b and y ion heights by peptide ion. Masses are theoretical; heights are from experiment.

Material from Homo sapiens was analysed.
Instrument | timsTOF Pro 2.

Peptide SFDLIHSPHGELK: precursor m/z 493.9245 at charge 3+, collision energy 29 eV
235.108 252 b_2
340.690 286 y_6++
350.135 306 b_3
384.206 203 y_7++
389.239 79 y_3
446.261 131 y_4
449.227 89 b_8++
452.735 322 y_8++
463.219 244 b_4
509.277 270 y_9++
517.756 209 b_9++
565.819 284 y_10++
583.320 199 y_5
610.788 306 b_11++
623.333 999 y_11++
680.373 99 y_6
696.867 195 y_12++
713.362 254 b_6
767.405 97 y_7
904.464 218 y_8
1017.548 121 y_9

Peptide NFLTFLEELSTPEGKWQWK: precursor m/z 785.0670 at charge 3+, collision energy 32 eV
262.119 55 b_2
375.203 924 b_3
461.251 306 y_3
476.250 638 b_4
580.298 361 y_9++
623.319 266 b_5
623.814 377 y_10++
680.356 622 y_11++
736.403 377 b_6
744.878 698 y_12++
809.399 999 y_13++
865.941 562 y_14++
939.475 562 y_15++
989.999 703 y_16++
994.488 246 b_8
1046.541 592 y_17++
1058.542 135 y_8

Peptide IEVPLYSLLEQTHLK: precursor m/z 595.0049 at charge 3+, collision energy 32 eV
243.134 856 b_2
260.197 55 y_2
342.202 300 b_3
378.206 97 y_6++
397.256 213 y_3
434.748 169 y_7++
439.255 6 b_4
491.290 68 y_8++
498.303 209 y_4
534.806 169 y_9++
552.339 64 b_5
616.338 263 y_10++
626.362 163 y_5
672.880 105 y_11++
715.403 45 b_6
721.406 999 y_12++
755.405 627 y_6
762.409 7 b_13++
770.940 330 y_13++
802.435 68 b_7
835.462 103 y_14++
868.489 683 y_7
915.519 28 b_8
981.573 206 y_8
1068.605 465 y_9
1231.668 261 y_10
1344.752 117 y_11
1441.805 90 y_12

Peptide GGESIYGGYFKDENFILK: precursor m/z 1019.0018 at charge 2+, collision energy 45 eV
373.281 842 y_3
634.392 999 y_5
664.294 740 b_7
721.315 250 b_8
763.435 943 y_6
884.378 980 b_9
1006.557 537 y_8
1153.625 379 y_9
1430.731 426 y_12